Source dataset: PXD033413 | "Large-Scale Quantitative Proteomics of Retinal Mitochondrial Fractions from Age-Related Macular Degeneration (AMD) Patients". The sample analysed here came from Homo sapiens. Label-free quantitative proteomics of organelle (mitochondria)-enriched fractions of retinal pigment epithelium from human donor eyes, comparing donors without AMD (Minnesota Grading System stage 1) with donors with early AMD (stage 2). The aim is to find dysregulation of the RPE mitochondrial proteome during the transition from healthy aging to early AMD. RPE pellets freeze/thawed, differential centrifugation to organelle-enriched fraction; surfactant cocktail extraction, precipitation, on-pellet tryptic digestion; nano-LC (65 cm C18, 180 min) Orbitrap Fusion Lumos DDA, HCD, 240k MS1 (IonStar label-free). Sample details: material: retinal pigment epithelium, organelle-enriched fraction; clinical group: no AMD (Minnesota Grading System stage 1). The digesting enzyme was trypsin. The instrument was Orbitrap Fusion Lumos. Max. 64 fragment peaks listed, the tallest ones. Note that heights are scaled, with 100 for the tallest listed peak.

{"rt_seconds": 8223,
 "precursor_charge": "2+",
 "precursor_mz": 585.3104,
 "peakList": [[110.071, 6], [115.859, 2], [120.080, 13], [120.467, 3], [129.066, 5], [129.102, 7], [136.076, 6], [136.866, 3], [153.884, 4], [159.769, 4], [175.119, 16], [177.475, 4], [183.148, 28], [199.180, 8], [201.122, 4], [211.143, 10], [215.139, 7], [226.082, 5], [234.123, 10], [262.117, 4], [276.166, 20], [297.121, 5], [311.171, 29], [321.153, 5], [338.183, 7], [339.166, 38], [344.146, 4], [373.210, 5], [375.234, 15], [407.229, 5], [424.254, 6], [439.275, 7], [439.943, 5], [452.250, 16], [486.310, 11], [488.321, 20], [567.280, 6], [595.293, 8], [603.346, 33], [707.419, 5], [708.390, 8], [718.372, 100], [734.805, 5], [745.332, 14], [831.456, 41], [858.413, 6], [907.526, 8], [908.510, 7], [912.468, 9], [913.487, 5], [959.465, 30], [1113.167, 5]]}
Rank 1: (-17.03)-QNLLDDLVTR
Confidence in the match: 0.99
Next best: -
Modified residues: cyclisation to pyroglutamate on the N-terminus | Monoisotopic mass: 1168.6088 Da | Precursor error: -2.2 ppm | Share of listed intensity explained: 57% | Backbone bonds with an ion: 8 of 9 | Neutral mass: 1168.606 Da | Order not shown by the fragments: Q1-N2
Ions assigned: 175.12 y1+ | 201.12 int VT | 226.08 b2+ | 276.17 y2+ | 311.17 a3+ | 321.15 b3-H2O+ | 339.17 b3+ | 344.15 int LDD | 375.23 y3+ | 407.23 y7-H2O++ | 424.25 a4+ | 452.25 b4+ | 488.32 y4+ | 567.28 b5+ | 603.35 y5+ | 718.37 y6+ | 831.46 y7+